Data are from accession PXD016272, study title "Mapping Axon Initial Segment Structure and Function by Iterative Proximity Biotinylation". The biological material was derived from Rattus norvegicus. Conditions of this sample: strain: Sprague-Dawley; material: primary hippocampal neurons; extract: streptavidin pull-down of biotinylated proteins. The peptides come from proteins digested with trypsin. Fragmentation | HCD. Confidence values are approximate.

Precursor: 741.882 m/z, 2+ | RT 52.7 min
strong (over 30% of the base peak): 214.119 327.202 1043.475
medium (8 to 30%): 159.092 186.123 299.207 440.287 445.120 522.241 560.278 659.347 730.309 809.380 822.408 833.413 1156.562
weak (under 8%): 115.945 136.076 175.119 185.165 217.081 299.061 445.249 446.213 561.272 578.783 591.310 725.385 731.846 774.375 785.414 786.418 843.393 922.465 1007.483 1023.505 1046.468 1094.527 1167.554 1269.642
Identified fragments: 175.12 = y1 +R, 774.38 = y8, 1043.48 = y11 +PGD, 522.24 = y11 2+, 1156.56 = y12 +L, 578.78 = y12 2+, 1269.64 = y13 +L, 214.12 = b2 +NV, 327.20 = b3 +L, 440.29 = b4 +L, 186.12 = a2, 299.21 = a3
Candidate peptides:
1. NVLLPGDAAASPSDR - 90%
PTMs: none
Calculated mass: 1481.7474 Da
Source protein: Melatonin-related receptor (Gpr50, A6KUL8)
Location: 375-389